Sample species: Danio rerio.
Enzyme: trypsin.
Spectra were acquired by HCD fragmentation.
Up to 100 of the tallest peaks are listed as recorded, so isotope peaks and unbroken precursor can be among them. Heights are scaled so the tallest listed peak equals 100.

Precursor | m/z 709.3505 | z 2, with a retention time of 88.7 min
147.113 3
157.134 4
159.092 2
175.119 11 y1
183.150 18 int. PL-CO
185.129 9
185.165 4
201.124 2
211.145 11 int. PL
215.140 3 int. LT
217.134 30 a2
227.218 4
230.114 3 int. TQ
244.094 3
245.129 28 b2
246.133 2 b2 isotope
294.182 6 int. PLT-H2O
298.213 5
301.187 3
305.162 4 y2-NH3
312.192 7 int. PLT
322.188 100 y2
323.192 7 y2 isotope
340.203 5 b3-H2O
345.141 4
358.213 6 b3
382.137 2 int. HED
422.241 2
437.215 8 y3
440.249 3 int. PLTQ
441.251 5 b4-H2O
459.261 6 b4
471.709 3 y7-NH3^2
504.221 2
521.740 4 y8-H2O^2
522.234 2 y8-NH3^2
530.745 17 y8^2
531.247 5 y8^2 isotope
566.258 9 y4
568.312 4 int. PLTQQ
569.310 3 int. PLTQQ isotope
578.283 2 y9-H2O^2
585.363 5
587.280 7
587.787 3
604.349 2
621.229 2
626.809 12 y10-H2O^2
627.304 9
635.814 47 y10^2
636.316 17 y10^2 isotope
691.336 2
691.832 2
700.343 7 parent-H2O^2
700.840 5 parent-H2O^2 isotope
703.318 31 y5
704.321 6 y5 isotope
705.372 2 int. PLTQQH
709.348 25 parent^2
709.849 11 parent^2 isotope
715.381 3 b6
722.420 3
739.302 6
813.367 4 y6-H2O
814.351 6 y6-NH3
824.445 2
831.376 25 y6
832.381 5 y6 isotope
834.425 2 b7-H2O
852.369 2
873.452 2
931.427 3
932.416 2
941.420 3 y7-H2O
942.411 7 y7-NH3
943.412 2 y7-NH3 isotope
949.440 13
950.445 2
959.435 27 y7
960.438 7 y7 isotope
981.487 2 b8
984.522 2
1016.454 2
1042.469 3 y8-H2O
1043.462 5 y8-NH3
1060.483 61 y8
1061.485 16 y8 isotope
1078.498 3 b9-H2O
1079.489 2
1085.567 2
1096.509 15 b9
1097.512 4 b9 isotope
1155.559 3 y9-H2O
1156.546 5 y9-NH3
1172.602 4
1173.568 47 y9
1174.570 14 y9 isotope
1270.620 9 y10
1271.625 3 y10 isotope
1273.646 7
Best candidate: FPLTQQHEDFR
Assignment confidence: very strong, 99%
Mods: none
Calculated monoisotopic mass: 1416.6786 Da
Intensity explained: 85%
From protein: Ubiquitin carboxyl-terminal hydrolase (uchl1, Q7ZTI4)
Position in protein: 53-63